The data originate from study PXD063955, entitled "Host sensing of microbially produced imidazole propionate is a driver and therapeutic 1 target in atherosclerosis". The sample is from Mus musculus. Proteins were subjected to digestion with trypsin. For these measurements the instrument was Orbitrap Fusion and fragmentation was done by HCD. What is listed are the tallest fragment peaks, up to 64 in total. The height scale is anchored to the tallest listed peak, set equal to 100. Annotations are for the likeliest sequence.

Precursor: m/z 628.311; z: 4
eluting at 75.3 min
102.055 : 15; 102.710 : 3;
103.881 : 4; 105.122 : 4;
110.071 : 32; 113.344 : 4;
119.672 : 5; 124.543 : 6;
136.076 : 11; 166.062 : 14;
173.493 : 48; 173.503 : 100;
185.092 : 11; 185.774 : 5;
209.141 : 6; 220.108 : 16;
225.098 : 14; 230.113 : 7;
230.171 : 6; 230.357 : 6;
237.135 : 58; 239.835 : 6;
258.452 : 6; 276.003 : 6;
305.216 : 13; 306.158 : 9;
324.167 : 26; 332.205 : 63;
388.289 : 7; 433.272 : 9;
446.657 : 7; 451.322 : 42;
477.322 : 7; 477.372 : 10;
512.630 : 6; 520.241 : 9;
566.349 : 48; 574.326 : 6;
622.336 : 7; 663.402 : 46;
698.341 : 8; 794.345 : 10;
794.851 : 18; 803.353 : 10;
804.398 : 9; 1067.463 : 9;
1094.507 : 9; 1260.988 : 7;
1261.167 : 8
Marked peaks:
332.205,y3^2
237.135,b2
566.349,y2
663.402,y3
451.322,y1
110.071,Imm-H
324.167,b3
794.851,b15-H2O^2 isotope
102.055,Imm-E
225.098,internal HS
305.216,intact tag
185.092,internal SP
794.345,b15-H2O^2
803.353,b15^2
306.158,b3-H2O
804.398,y19^3
209.141,a2
Top candidate: VHSPSGAVEEC(cam)HVSELEPDK(tmtpro) (highly likely, 90%)
Calculated mass: 2509.2080 Da | Cleavages seen: 7 of 19 | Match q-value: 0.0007 | Precursor neutral mass: 2509.215 Da | Order not fixed by the main ion series: P4-E15, L16-E17